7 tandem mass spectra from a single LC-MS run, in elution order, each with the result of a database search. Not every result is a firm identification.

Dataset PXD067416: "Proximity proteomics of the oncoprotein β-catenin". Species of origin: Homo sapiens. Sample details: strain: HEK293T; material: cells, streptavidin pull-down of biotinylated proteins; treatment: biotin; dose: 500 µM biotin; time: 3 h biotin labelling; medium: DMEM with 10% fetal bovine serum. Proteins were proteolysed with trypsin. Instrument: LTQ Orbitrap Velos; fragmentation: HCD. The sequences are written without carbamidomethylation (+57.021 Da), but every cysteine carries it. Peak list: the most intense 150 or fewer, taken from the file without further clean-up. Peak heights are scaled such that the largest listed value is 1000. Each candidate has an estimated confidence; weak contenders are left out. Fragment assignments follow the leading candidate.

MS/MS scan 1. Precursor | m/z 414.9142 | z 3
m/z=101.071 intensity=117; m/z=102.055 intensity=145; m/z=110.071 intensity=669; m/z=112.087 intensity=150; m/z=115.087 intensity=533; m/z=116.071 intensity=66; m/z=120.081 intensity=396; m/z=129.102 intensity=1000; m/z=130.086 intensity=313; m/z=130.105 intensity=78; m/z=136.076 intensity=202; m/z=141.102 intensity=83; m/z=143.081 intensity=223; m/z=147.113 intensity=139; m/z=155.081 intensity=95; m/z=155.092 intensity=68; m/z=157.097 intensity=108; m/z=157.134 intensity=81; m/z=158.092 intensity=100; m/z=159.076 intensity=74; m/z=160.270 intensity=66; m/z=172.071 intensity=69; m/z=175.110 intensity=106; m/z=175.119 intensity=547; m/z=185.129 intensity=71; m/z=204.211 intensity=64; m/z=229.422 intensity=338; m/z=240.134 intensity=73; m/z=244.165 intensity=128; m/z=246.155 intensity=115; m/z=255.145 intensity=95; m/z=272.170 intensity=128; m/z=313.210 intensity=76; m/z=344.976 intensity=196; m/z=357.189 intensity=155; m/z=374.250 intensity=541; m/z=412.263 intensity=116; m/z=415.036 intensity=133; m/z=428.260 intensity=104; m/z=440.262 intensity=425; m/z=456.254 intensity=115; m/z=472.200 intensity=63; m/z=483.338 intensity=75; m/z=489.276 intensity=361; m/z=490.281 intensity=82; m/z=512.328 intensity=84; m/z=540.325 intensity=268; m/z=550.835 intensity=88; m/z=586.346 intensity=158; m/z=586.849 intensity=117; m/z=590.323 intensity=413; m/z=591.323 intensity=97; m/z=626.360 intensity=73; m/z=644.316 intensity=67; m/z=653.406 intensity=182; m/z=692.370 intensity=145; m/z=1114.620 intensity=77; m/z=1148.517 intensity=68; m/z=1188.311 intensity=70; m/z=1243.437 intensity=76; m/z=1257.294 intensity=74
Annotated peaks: 175.119 = y1, 246.155 = y2, 374.250 = y3, 489.276 = y4, 590.323 = y5, 550.835 = y9++, 586.346 = y10++, 143.081 = b2, 412.263 = b4, 540.325 = b5, 653.406 = b6, 158.092 = y1-NH3, 115.087 = a2, 512.328 = a5, 101.071 = Q immonium, 112.087 = R-NH3 immonium, 490.281 = y4 13C, 586.849 = y10++ 13C, 591.323 = y5 13C
First choice: AALRQITDKAR [99%]
Monoisotopic mass: 1241.7204 Da

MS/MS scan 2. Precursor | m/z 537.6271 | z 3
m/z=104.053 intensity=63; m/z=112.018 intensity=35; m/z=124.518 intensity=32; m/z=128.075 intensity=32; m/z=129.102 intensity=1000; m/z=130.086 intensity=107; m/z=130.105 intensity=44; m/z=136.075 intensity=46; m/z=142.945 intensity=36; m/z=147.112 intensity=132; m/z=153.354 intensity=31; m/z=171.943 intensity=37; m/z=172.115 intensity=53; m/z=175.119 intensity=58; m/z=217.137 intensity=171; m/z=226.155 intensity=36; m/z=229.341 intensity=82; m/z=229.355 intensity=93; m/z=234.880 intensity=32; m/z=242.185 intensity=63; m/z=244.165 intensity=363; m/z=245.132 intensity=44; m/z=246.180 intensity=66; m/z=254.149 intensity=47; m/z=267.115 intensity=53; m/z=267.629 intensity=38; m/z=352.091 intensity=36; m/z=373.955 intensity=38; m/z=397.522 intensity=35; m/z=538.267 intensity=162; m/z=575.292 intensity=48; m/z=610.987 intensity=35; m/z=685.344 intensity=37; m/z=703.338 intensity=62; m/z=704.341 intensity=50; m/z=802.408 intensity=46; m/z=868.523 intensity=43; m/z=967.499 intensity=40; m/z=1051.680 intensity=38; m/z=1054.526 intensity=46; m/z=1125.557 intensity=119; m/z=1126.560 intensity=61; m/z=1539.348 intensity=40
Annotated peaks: 147.112 = y1, 246.180 = y2, 967.499 = y8, 1054.526 = y9, 1125.557 = y10, 685.344 = y12++, 242.185 = b2, 129.102 = y1-H2O, 130.086 = y1-NH3, 104.053 = M immonium, 130.105 = y1-H2O 13C, 1126.560 = y10 13C
First choice: IKMIASDSHRPEVK [90%]
Monoisotopic mass: 1609.8610 Da

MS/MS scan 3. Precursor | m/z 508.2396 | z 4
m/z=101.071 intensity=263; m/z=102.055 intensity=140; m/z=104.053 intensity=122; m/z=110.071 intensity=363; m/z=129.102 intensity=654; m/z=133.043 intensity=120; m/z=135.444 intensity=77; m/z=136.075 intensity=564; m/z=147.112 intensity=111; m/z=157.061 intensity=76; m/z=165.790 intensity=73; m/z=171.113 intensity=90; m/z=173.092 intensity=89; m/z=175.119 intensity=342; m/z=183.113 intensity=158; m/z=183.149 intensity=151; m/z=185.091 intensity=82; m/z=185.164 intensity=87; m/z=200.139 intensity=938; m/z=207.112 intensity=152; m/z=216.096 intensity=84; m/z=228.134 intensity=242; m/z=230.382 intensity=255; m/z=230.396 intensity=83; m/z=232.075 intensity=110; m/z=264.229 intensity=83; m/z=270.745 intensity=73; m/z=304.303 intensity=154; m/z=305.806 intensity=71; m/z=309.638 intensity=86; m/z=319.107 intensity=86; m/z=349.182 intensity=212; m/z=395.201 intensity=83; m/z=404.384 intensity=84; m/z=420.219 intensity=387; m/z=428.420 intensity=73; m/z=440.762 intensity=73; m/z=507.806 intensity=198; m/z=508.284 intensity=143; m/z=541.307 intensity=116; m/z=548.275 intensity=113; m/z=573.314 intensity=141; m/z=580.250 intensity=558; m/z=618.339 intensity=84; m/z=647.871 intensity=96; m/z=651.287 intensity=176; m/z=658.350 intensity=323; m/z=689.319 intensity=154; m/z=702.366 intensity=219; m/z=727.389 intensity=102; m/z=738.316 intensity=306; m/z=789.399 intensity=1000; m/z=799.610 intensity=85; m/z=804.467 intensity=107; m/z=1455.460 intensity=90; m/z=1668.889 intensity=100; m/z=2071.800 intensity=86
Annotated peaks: 175.119 = y1, 349.182 = y3, 420.219 = y4, 580.250 = y5, 651.287 = y6, 738.316 = y7, 319.107 = int(SAC), 102.055 = E immonium, 133.043 = C(cam) immonium, 136.075 = Y immonium
First choice: KRAGDELAYNSSSACASSR [90%]
Monoisotopic mass: 2028.9283 Da

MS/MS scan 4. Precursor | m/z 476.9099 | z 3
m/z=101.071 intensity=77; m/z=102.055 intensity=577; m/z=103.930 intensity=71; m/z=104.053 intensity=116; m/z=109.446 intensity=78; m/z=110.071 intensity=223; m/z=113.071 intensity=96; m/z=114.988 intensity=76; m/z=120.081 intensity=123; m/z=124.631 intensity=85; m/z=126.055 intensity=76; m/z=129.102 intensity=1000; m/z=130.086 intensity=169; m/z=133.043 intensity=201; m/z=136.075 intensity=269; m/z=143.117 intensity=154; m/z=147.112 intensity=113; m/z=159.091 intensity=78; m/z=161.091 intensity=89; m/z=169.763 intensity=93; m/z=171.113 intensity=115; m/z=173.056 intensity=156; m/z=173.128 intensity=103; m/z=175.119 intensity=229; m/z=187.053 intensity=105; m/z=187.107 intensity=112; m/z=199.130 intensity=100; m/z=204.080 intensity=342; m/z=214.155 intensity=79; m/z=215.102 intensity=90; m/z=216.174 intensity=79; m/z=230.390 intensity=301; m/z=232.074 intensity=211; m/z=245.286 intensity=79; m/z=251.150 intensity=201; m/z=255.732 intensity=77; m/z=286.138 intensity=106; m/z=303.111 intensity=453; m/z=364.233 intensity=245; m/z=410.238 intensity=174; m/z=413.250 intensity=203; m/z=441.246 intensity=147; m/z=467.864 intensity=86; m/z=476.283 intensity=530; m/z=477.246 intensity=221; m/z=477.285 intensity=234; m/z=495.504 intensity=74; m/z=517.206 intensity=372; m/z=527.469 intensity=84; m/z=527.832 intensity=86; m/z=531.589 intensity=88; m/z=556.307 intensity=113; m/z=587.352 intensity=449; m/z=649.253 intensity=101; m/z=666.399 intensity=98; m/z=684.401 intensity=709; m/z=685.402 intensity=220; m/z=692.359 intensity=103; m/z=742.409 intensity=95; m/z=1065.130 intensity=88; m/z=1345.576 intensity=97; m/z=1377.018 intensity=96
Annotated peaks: 147.112 = y1, 587.352 = y5, 684.401 = y6, 232.074 = b2, 303.111 = b3, 517.206 = b5, 129.102 = y1-H2O, 130.086 = y1-NH3, 133.043 = a1, 204.080 = a2, 286.138 = int(AVD), 410.238 = int(PPSK), 441.246 = int(PSKQ), 101.071 = Q immonium, 102.055 = E immonium, 685.402 = y6 13C
First choice: CAAVDVEPPSKQK [99%]
Monoisotopic mass: 1427.7079 Da

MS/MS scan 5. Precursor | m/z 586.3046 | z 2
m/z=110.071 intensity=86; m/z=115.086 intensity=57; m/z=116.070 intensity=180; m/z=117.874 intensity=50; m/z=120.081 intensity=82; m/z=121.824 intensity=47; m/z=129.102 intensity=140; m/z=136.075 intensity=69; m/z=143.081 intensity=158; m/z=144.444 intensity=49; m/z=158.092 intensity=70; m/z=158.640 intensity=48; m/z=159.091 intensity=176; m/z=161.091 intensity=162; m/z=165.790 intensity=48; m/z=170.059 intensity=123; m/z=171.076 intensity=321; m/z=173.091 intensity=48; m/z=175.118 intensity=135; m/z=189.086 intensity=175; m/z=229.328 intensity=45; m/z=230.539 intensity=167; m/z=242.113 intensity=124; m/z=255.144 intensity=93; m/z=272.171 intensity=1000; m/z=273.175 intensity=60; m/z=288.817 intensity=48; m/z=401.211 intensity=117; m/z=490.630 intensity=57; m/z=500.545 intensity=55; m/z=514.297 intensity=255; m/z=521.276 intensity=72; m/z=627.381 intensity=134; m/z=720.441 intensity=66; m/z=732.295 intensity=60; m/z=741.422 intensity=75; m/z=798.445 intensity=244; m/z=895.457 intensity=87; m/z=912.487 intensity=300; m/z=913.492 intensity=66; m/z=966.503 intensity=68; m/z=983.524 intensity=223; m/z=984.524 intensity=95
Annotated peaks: 175.118 = y1, 272.171 = y2, 401.211 = y3, 514.297 = y4, 627.381 = y5, 741.422 = y6, 798.445 = y7, 912.487 = y8, 983.524 = y9, 189.086 = b2, 158.092 = y1-NH3, 255.144 = y2-NH3, 895.457 = y8-NH3, 966.503 = y9-NH3, 171.076 = b2-H2O, 242.113 = b3-H2O, 161.091 = a2, 173.091 = int(TA), 273.175 = y2 13C, 913.492 = y8 13C, 984.524 = y9 13C
First choice: STANGNLLEPR [99%]
Monoisotopic mass: 1170.5993 Da

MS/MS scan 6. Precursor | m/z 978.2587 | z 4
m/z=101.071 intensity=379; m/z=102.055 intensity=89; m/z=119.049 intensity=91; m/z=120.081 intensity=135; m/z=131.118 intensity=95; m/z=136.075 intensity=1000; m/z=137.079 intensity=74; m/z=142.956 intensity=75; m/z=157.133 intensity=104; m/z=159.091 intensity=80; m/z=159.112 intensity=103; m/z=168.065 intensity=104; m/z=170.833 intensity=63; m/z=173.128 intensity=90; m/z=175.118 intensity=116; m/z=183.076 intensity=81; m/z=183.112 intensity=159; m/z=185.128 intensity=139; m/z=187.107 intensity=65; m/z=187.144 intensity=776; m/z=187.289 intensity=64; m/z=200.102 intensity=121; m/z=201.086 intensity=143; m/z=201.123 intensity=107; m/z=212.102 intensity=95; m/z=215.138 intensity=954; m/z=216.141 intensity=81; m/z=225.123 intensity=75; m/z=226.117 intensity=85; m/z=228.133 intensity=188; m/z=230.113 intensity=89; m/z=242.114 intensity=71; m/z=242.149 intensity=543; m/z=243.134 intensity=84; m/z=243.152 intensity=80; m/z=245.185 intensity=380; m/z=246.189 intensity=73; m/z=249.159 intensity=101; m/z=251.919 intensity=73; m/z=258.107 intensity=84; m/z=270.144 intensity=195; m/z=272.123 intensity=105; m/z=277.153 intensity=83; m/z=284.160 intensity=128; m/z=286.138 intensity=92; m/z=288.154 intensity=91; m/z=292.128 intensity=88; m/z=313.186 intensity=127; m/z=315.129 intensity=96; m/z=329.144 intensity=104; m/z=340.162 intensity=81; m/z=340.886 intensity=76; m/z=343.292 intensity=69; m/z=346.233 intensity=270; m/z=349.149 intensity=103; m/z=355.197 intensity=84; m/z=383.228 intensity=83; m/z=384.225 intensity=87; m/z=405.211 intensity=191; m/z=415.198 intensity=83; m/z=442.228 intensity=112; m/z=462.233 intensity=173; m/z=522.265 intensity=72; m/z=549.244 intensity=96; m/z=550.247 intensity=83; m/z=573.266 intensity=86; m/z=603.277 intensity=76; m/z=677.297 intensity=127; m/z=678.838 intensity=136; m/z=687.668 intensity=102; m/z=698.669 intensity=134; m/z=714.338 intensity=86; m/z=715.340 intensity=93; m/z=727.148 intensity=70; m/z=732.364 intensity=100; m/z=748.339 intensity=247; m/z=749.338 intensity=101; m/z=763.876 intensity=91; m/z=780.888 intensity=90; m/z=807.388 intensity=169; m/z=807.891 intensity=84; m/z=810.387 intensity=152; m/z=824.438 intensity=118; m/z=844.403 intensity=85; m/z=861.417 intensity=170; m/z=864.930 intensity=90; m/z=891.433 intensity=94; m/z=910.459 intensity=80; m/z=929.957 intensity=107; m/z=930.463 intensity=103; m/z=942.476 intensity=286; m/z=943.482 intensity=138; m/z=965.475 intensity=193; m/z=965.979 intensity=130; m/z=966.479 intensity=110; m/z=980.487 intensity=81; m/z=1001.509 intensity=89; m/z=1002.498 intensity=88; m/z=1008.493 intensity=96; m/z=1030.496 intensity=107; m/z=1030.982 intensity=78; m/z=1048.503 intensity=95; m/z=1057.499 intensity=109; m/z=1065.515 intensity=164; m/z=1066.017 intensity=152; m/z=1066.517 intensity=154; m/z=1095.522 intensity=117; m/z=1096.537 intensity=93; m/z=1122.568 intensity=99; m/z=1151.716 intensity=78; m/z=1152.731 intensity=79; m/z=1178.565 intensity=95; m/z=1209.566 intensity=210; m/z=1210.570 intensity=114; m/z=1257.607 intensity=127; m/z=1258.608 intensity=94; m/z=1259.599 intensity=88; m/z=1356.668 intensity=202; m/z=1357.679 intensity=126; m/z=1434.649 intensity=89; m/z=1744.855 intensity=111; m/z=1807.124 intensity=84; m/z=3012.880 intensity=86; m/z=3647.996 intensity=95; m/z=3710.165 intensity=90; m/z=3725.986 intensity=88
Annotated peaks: 245.185 = y2, 346.233 = y3, 201.123 = b2, 942.476 = b9, 1257.607 = b12, 1356.668 = b13, 678.838 = b13++, 1744.855 = b17, 929.957 = b18++, 965.475 = b19++, 1065.515 = b21++, 183.112 = b2-H2O, 284.160 = b3-H2O, 355.197 = b4-H2O, 763.876 = b15-H2O++, 807.388 = b16-H2O++, 173.128 = a2, 212.102 = int(AAS-H2O), 230.113 = int(AAS), 270.144 = int(VST-H2O), 272.123 = int(AEA), 288.154 = int(VST), 313.186 = int(ALQ), 315.129 = int(NAE), 349.149 = int(QGY), 384.225 = int(LQAA), 405.211 = int(LQY), 415.198 = int(VPSM), 442.228 = int(EALQ), 462.233 = int(YLQG), 603.277 = int(PSMVST), 101.071 = Q immonium, 102.055 = E immonium, 136.075 = Y immonium, 137.079 = Y immonium 13C, 246.189 = y2 13C, 807.891 = b16-H2O++ 13C, 930.463 = b18++ 13C, 943.482 = b9 13C, 965.979 = b19++ 13C, 966.479 = b19++ 13C2, 1066.017 = b21++ 13C, 1066.517 = b21++ 13C2, 1258.608 = b12 13C, 1357.679 = b13 13C
First choice: LSTACPGRVPSMVSTSLNAEALQYLQGYLQAASVTLL [90%]
Monoisotopic mass: 3909.0016 Da

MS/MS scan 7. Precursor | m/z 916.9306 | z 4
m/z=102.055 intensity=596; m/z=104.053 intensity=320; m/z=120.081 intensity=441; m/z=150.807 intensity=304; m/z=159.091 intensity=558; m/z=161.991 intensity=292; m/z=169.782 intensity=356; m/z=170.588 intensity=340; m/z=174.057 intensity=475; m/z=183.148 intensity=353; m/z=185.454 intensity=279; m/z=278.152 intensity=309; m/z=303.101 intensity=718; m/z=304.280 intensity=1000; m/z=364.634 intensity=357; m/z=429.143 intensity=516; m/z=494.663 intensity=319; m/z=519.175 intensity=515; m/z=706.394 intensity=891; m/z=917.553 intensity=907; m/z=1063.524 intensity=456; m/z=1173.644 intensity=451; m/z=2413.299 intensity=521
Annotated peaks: 278.152 = y2, 706.394 = y6, 174.057 = b1, 303.101 = b2, 519.175 = b4, 102.055 = E immonium, 104.053 = M immonium, 120.081 = F immonium, 159.091 = W immonium
First choice: (+42.01)-MESEMLQSPLLGLGEEDEADLTDWNLPLAFMK [60%]